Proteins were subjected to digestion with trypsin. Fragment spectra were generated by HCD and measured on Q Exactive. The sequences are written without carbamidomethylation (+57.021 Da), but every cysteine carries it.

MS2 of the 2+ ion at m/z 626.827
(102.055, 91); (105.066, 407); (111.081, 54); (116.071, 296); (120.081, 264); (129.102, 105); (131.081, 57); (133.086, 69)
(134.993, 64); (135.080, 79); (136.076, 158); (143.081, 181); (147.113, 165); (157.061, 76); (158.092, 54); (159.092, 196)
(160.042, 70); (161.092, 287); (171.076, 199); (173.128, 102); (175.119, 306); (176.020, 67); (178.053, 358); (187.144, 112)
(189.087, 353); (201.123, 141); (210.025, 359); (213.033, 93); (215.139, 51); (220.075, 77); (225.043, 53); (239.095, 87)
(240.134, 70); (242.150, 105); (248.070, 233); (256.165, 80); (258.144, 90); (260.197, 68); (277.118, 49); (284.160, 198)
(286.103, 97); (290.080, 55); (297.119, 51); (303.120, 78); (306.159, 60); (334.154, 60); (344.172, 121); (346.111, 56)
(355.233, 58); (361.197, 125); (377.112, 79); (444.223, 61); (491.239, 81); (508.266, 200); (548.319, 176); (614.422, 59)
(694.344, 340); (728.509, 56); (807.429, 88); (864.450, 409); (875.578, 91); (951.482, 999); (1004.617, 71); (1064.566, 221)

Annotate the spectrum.
y7 951.48, y6 864.45, b2 189.09, y4 694.34, y1 175.12, a2 161.09, immonium F 120.08, y8 1064.57, y3 508.27, b2-H2O 171.08, b3-H2O 284.16, immonium W 159.09, internal-IS 201.12, y2 361.20, y2-NH3 344.17, internal-TI-CO 187.14, internal-IS-CO 173.13, internal-ISG 258.14, y5 807.43, y3-NH3 491.24, internal-ISG-H2O 240.13, internal-SGLW 444.22, internal-WF-CO 306.16, internal-WF 334.15, y1-NH3 158.09, internal-TI 215.14

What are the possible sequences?
STISGLWFWR
Estimated confidence: 0.99